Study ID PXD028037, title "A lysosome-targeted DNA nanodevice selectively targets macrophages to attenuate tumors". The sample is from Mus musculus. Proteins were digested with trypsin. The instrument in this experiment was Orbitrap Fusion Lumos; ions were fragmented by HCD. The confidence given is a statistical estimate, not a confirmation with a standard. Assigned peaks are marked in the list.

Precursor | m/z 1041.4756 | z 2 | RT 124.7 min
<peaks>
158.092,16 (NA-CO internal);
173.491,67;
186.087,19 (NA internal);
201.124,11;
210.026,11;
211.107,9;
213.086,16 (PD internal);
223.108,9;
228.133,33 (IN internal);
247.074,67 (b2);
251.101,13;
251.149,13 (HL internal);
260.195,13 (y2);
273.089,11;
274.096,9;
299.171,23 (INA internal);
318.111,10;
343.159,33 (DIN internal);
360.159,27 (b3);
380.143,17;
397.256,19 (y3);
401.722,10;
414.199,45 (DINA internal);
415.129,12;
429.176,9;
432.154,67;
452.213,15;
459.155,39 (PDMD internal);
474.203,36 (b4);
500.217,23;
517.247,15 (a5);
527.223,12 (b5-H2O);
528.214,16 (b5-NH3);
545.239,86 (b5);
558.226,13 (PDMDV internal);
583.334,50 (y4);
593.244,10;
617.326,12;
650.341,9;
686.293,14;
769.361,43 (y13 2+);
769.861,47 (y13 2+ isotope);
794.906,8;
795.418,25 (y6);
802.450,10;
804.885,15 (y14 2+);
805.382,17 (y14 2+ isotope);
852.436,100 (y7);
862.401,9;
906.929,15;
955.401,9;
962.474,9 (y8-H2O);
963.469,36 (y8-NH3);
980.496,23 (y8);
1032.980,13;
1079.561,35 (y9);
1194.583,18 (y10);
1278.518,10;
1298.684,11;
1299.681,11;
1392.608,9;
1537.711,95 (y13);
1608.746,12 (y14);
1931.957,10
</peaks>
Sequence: MDINAPDMDVQGPDWHLK - 0.99
PTMs: none | Formula: C90H136N24O29S2 | Calculated mass: 2080.9346 Da | Matched intensity: 70% | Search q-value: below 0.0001 | Organism: Mus musculus | Order not shown by the fragments: M1-D2, P6-M8, P13-D14, L17-K18